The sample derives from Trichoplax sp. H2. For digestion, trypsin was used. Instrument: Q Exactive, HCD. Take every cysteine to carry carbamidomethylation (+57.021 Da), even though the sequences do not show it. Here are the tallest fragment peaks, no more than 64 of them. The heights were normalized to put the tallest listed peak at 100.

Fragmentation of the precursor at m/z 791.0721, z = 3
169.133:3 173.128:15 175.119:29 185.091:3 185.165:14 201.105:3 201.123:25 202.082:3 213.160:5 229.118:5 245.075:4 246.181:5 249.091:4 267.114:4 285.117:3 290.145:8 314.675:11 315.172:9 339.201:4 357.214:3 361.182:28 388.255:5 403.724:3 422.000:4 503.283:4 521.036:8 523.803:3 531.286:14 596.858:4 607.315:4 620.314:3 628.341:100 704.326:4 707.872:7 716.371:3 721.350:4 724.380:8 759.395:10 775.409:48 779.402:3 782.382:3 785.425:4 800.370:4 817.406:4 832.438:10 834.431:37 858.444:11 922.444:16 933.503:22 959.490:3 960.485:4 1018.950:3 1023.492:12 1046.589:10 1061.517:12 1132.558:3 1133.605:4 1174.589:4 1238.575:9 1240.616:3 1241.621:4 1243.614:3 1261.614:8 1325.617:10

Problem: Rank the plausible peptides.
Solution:
1. KDLYSNIVLSGGTTM[+15.9949]FPGIADR, probability 99%

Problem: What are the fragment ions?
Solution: {"y1": 175.119, "y2": 290.145, "y3": 361.182, "y5": 531.286, "y6": 628.341, "y6++": 314.675, "y7": 775.409, "y8": 922.444, "y9": 1023.492, "y12": 1238.575, "y13": 1325.617, "b3": 357.214, "b5": 607.315, "b6": 721.350, "b7": 834.431, "b8": 933.503, "b9": 1046.589, "b9++": 523.803, "y8-CH4SO": 858.444, "y9-CH4SO": 959.490, "y12-CH4SO": 1174.589, "y13-CH4SO": 1261.614, "b3-H2O": 339.201, "b6-NH3": 704.326, "b7-NH3": 817.406, "b14-H2O++": 716.371, "internal LS-CO": 173.128, "internal IV-CO": 185.165, "internal LS": 201.123, "internal SN": 202.082, "internal IV": 213.160, "internal DL": 229.118, "internal TM[+15.9949]": 249.091}

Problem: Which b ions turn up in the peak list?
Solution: b3, b5, b6, b7, b8 and b9.

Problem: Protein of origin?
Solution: Non-muscle actin 6.2 (TRIADDRAFT_56111, B3RX77, Trichoplax adhaerens), residues 292 to 313; it is shared, with other genes numbering 1.

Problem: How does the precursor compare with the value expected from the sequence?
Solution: Theoretical m/z = 791.0703, thus error = +2.3 ppm.